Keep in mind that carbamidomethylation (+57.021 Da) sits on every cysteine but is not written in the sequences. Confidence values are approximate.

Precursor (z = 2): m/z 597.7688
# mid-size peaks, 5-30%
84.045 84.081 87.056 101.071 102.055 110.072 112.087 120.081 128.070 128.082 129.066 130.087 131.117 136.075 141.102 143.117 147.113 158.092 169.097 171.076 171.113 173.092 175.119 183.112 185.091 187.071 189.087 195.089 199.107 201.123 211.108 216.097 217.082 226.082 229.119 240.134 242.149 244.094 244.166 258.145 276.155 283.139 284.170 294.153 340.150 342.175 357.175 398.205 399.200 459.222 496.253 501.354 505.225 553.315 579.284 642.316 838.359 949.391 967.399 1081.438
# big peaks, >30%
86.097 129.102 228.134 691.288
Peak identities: 147.11 (y1) | 276.16 (y2) | 505.23 (y5) | 691.29 (y7) | 838.36 (y8) | 967.40 (y9) | 1081.44 (y10) | 228.13 (b2) | 357.18 (b3) | 129.10 (y1-H2O) | 130.09 (y1-NH3) | 258.15 (y2-H2O) | 949.39 (y9-H2O) | 211.11 (b2-NH3) | 340.15 (b3-NH3) | 187.07 (internal-GE) | 216.10 (internal-NE-CO) | 226.08 (internal-NE-H2O) | 244.09 (internal-NE) | 84.05 (Imm-E-H2O) | 84.08 (Imm-K-NH3) | 86.10 (Imm-L/I) | 87.06 (Imm-N) | 102.06 (Imm-E) | 120.08 (Imm-F)
Rank 1: INEFGEGGDEK
Certainty: firm
PTMs: none
Molecular formula: C50H75N13O21
Precursor error: +2.5 ppm
Matched intensity: 59%
Backbone bonds with an ion: 7 of 10
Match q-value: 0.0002
Protein: Lipid scramblase CLPTM1L (CELE_T13H5.8, Q95QB1)
Protein positions: 521-531
Taxon: Caenorhabditis elegans

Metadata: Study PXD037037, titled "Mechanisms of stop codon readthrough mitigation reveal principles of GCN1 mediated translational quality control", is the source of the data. Organisms in this study: Caenorhabditis elegans and Homo sapiens. Enzymatic digestion was performed using trypsin. Setup: Q Exactive HF, HCD.